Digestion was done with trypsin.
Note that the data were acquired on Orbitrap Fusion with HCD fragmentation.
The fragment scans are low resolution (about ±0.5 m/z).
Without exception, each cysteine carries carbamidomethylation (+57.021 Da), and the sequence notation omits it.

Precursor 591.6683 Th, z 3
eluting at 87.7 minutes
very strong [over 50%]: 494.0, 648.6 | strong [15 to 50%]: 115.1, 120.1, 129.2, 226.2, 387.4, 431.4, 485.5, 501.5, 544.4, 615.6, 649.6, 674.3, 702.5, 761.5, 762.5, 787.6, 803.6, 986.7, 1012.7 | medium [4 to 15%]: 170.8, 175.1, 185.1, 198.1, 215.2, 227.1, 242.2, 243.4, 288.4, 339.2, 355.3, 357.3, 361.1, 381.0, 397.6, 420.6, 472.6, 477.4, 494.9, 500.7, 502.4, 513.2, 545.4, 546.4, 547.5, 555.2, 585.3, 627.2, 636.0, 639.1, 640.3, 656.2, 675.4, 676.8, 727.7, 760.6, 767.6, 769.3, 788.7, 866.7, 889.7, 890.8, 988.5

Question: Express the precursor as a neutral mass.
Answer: 1771.983 Da; that is (m/z − 1.00728) times 3.

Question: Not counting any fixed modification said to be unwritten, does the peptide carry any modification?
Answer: No, there is none to report.

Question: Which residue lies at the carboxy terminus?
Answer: Arginine (R)

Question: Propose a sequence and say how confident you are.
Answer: KTSLDELPQLFNVIR
How sure: 99%

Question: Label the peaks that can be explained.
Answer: {"y8++": 494.0, "y5": 648.6, "b7": 787.6, "y6": 761.5, "y4": 501.5, "y5 M+1": 649.6, "y3": 387.4, "b9": 1012.7, "imm. F": 120.1, "y8": 986.7, "y4 M+1": 502.4, "y7": 889.7, "b7 M+1": 788.7, "y2": 288.4, "b8-H2O": 866.7}

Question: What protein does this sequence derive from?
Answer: Undecaprenyl-phosphate glucose phosphotransferase (KEC54_10490, A0AAX3WMZ3), residues 409 to 423; it is shared, with other genes numbering 1.

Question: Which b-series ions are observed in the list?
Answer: b7 and b9.

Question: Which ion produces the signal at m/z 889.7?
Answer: m/z 889.7 = y7; the last 7 residues (QLFNVIR), charge 1+.